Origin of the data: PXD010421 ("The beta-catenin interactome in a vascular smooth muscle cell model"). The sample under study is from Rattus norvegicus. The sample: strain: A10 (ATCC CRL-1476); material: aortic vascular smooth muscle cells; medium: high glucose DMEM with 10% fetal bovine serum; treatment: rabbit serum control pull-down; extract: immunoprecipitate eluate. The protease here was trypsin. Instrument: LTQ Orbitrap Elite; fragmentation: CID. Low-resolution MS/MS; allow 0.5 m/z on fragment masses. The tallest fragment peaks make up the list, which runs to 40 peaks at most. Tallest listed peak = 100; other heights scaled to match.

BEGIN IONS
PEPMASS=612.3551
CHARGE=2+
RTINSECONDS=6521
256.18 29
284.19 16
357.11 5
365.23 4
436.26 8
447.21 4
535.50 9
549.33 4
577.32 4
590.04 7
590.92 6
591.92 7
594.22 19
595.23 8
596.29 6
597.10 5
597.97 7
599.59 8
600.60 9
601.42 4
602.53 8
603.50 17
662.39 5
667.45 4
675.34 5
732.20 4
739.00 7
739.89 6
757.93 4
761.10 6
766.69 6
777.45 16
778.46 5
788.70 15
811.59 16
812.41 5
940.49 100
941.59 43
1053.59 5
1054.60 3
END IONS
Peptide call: [Carbamidomethyl]-ILYDILAFAK - 80%; or something else - 20%
Annotated peaks:
- y8, 940.49
- y8 M+1, 941.59
- a2, 256.18
- precursor-H2O(2+), 603.50
- y7, 777.45
- b2, 284.19
- y4, 436.26
- b5, 675.34
- y7 M+1, 778.46
- y9, 1053.59
- y6, 662.39
- y5, 549.33
- b3, 447.21
- y3, 365.23
- y9 M+1, 1054.60